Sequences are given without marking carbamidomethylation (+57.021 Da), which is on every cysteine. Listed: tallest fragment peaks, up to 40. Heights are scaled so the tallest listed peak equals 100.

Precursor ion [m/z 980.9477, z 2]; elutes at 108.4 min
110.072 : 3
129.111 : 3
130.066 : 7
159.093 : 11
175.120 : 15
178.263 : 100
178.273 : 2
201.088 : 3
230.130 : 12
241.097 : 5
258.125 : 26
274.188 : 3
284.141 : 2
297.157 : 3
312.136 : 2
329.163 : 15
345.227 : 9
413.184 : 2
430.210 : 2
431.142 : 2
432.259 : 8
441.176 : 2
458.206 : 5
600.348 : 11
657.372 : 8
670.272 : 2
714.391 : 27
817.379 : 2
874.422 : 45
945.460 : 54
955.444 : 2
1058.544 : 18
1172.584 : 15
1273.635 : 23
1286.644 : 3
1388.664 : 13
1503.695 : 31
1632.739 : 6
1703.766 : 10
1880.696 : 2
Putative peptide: WAAEN(deam)DTNLACGGPASAVR
Match confidence: 0.99
Alternative assignments: -
Modified residues: deamidation on N5
Molecular formula: C81H125N25O30S
Monoisotopic mass: 1959.8745 Da
Observed mass: 1959.881 Da
Residues whose order the peaks leave open: W1-A2, P14-A15
Matched peaks:
m/z 175.12: y1
m/z 274.19: y2
m/z 345.23: y3
m/z 432.26: y4
m/z 600.35: y6
m/z 657.37: y7
m/z 714.39: y8
m/z 874.42: y9
m/z 945.46: y10
m/z 1058.54: y11
m/z 1172.58: y12
m/z 1273.64: y13
m/z 1388.66: y14
m/z 1503.70: y15
m/z 1632.74: y16
m/z 1703.77: y17
m/z 258.13: b2
m/z 329.16: b3
m/z 458.21: b4
m/z 230.13: a2
m/z 430.21: a4
m/z 201.09: internal AE
m/z 431.14: internal AEN(deam)D
m/z 159.09: immonium W

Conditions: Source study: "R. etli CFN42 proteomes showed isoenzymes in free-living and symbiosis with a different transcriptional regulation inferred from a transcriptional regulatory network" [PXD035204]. The sample was obtained from Rhizobium etli CFN 42. Experimental condition: strain: CFN42; material: bacteroids from root nodules; setting: symbiosis with Phaseolus vulgaris; time: 18 days post-inoculation. Enzyme used for proteolysis: trypsin. The mass spectrometer used was LTQ, with HCD as the fragmentation method.